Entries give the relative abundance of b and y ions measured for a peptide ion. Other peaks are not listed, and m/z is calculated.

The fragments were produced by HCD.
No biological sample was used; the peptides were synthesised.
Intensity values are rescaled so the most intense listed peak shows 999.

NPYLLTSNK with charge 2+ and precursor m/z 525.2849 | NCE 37
{147.113, 230} [y1]
{212.103, 140} [b2]
{261.156, 370} [y2]
{348.188, 519} [y3]
{375.166, 330} [b3]
{449.235, 859} [y4]
{468.263, 110} [y8++]
{488.250, 50} [b4]
{562.320, 999} [y5]
{675.404, 809} [y6]
{838.467, 390} [y7]
{935.520, 40} [y8]

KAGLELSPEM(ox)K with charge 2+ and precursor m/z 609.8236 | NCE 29
{147.113, 384} [y1]
{200.139, 307} [b2]
{294.148, 922} [y2]
{370.245, 307} [b4]
{499.287, 307} [b5]
{520.244, 999} [y4]
{607.276, 615} [y5]
{612.372, 384} [b6]
{699.404, 769} [b7]
{720.360, 461} [y6]
{849.402, 461} [y7]
{925.499, 999} [b9]
{1019.508, 769} [y9]
{1072.534, 231} [b10]
{1090.545, 845} [y10]

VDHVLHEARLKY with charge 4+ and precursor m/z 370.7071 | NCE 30
{182.081, 410} [y1]
{215.103, 70} [b2]
{310.176, 70} [y2]
{325.703, 180} [y5++]
{351.190, 30} [b6++]
{352.162, 749} [b3]
{390.224, 100} [y6++]
{390.884, 20} [b10+++]
{422.575, 559} [y10+++]
{433.582, 30} [b11+++]
{451.230, 70} [b4]
{458.754, 999} [y7++]
{460.918, 669} [y11+++]
{515.296, 380} [y8++]
{564.314, 30} [b5]
{564.830, 280} [y9++]
{579.361, 60} [y4]
{633.359, 40} [y10++]
{650.398, 400} [y5]
{779.441, 599} [y6]
{916.500, 130} [y7]

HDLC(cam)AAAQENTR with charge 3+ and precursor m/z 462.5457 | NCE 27
{175.119, 70} [y1]
{253.093, 90} [b2]
{263.608, 180} [b4++]
{276.167, 50} [y2]
{299.126, 220} [b5++]
{324.159, 70} [y5++]
{334.645, 170} [b6++]
{359.678, 70} [y6++]
{366.177, 80} [b3]
{370.163, 50} [b7++]
{390.210, 250} [y3]
{498.714, 10} [b9++]
{519.252, 739} [y4]
{526.208, 370} [b4]
{597.245, 999} [b5]
{647.311, 829} [y5]
{668.282, 759} [b6]
{718.348, 739} [y6]
{739.319, 170} [b7]
{789.385, 130} [y7]
{860.422, 20} [y8]
{867.378, 20} [b8]

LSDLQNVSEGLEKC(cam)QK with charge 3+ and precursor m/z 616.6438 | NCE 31
{147.113, 170} [y1]
{201.123, 390} [b2]
{316.150, 370} [b3]
{431.726, 50} [y7++]
{435.202, 170} [y3]
{539.763, 140} [y9++]
{563.297, 120} [y4]
{589.298, 130} [y10++]
{646.319, 410} [y11++]
{671.336, 30} [b6]
{692.340, 160} [y5]
{710.348, 350} [y12++]
{766.891, 320} [y13++]
{824.404, 519} [y14++]
{862.445, 230} [y7]
{867.920, 999} [y15++]
{991.488, 170} [y8]
{1078.520, 569} [y9]
{1177.588, 40} [y10]
{1291.631, 150} [y11]

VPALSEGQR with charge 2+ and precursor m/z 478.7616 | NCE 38
{175.119, 270} [y1]
{197.128, 310} [b2]
{268.166, 180} [b3]
{303.178, 30} [y2]
{345.182, 10} [y6++]
{360.199, 500} [y3]
{381.250, 20} [b4]
{429.227, 410} [y8++]
{489.242, 180} [y4]
{576.274, 859} [y5]
{689.358, 799} [y6]
{760.395, 999} [y7]
{857.448, 250} [y8]

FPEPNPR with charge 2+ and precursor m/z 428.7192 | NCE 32
{175.119, 10} [y1]
{242.137, 60} [y4++]
{245.128, 60} [b2]
{272.172, 60} [y2]
{355.185, 220} [y6++]
{374.171, 20} [b3]
{386.215, 20} [y3]
{483.267, 999} [y4]
{612.310, 250} [y5]
{709.363, 200} [y6]

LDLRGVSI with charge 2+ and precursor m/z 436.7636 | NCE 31
{132.102, 480} [y1]
{219.134, 519} [y2]
{229.118, 150} [b2]
{498.303, 70} [b4]
{531.325, 180} [y5]
{555.325, 110} [b5]
{644.409, 739} [y6]
{654.393, 410} [b6]
{741.425, 519} [b7]
{759.436, 999} [y7]